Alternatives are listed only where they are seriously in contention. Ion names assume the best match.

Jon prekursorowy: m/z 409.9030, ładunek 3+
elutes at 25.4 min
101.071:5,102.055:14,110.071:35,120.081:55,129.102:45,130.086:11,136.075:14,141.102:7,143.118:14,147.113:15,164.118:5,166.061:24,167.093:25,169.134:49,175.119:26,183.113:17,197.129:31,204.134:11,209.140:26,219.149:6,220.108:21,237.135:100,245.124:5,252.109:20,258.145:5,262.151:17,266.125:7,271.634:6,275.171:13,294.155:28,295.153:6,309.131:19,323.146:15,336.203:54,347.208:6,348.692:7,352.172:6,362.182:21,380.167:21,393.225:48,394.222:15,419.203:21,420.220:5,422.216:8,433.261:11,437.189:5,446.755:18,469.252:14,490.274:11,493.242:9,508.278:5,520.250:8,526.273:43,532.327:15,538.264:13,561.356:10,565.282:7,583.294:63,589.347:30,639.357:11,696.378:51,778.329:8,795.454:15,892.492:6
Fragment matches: y1 (147.113) | y2 (204.134) | y3 (275.171) | y4 (469.252) | y5 (526.273) | y6 (583.294) | y7 (696.378) | y7++ (348.692) | y8 (795.454) | y9 (892.492) | y9++ (446.755) | b2 (237.135) | b3 (336.203) | b4 (433.261) | b5 (532.327) | y1-H2O (129.102) | y1-NH3 (130.086) | y3-NH3 (258.145) | a2 (209.140) | internal-VP-CO (169.134) | internal-VP (197.129) | internal-GH[+57.0215] (252.109) | internal-H[+57.0215]A (266.125) | internal-GGH[+57.0215] (309.131) | internal-GH[+57.0215]A (323.146) | internal-GGH[+57.0215]A (380.167) | internal-IGGH[+57.0215] (422.216) | imm(H) (110.071)
Hits:
- VHVPVIGGH[+57.0215]AGK (prob. 90%)
PTMs: carbamidomethylation on H9 | Chemical formula: C55H90N18O14 | Calculated monoisotopic mass: 1226.6884 Da | Source protein: Malate dehydrogenase (MDH2, F6TYW4) | Protein positions: 192-203 | Taxon: Equus caballus | Precursor neutral mass: 1226.687 Da

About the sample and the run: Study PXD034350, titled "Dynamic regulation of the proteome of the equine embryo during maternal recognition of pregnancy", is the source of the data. In terms of species, the sample is from Equus caballus. The protease here was trypsin. Which instrument and fragmentation? Q Exactive HF and HCD.